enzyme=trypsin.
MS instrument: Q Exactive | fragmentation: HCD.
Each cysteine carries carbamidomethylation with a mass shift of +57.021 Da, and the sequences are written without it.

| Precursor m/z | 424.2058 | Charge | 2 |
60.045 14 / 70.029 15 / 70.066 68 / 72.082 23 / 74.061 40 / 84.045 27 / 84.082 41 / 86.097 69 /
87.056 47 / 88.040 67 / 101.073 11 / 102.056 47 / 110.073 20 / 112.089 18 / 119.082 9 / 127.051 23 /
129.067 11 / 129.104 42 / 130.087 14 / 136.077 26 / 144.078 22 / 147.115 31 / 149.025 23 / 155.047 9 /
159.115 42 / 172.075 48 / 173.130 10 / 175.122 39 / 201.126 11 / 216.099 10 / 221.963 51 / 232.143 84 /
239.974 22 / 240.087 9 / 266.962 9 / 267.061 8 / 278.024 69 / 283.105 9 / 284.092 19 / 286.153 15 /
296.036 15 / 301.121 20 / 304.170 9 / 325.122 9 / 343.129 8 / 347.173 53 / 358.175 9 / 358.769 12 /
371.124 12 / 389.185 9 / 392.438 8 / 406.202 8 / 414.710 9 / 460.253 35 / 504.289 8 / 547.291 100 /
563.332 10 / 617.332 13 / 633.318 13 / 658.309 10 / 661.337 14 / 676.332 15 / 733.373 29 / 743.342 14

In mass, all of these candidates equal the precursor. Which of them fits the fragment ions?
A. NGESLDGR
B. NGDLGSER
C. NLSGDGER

A, that is, NGESLDGR. b and y ions matched: 7 for A, 3 for B and 1 for C.

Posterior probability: 0.99
Fragment matches:
- 175.122: y1
- 232.143: y2
- 347.173: y3
- 460.253: y4
- 547.291: y5
- 676.332: y6
- 172.075: b2
- 301.121: b3
- 658.309: y6-H2O
- 358.175: y7-H2O^2
- 155.047: b2-NH3
- 283.105: b3-H2O
- 284.092: b3-NH3
- 371.124: b4-NH3
- 87.056: a1
- 144.078: a2
- 60.045: imm(S)
- 84.045: imm(E-H2O)
- 86.097: imm(L/I)
- 88.040: imm(D)
- 102.056: imm(E)
- 112.089: imm(R-NH3)